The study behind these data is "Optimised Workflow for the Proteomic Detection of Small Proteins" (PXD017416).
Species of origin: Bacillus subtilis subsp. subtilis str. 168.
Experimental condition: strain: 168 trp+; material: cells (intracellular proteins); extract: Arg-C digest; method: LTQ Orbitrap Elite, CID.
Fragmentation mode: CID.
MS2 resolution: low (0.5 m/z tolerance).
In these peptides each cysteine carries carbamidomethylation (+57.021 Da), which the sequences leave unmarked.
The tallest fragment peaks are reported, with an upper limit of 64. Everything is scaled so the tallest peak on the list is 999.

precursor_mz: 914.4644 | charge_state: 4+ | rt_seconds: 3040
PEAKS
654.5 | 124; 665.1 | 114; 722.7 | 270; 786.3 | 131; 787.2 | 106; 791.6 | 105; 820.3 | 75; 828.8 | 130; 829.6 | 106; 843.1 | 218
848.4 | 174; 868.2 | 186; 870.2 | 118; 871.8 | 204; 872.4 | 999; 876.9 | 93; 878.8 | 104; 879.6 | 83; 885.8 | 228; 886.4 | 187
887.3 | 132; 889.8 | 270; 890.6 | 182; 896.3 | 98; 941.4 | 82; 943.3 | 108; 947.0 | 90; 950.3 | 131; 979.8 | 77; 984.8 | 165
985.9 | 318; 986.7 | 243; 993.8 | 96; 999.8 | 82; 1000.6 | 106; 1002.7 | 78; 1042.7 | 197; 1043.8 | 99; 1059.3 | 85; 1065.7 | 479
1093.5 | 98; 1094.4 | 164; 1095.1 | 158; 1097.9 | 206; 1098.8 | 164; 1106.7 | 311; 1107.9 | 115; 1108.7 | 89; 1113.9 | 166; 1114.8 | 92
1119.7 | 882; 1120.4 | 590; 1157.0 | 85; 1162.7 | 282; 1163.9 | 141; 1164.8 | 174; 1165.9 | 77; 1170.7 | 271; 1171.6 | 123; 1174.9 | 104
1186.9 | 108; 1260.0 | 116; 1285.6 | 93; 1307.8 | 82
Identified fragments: 665.1 b11++, 722.7 b12++, 843.1 b14++, 878.8 b15++, 886.4 y7+, 887.3 y7+ isotope, 943.3 b16++, 984.8 b17-H2O++ or y25+++, 985.9 y17++, 993.8 b17++, 1000.6 y8+, 1042.7 y18++, 1093.5 b19++, 1106.7 y19++, 1119.7 y28+++, 1170.7 y10+, 1171.6 y10+ isotope, 1174.9 b20++, 1307.8 y11+
ID: VAKYNQLLRIEDQLAETAQYHGINSFYN[+0.9840]LNK
Confidence: 45%
Close rivals: VAKYNQLLRIEDQLAETAQYHGINSFYNLN[+0.9840]K, 45%
Protein match: Enolase (eno, P37869) | Location: 400-430 | Neutral mass: 3653.828 Da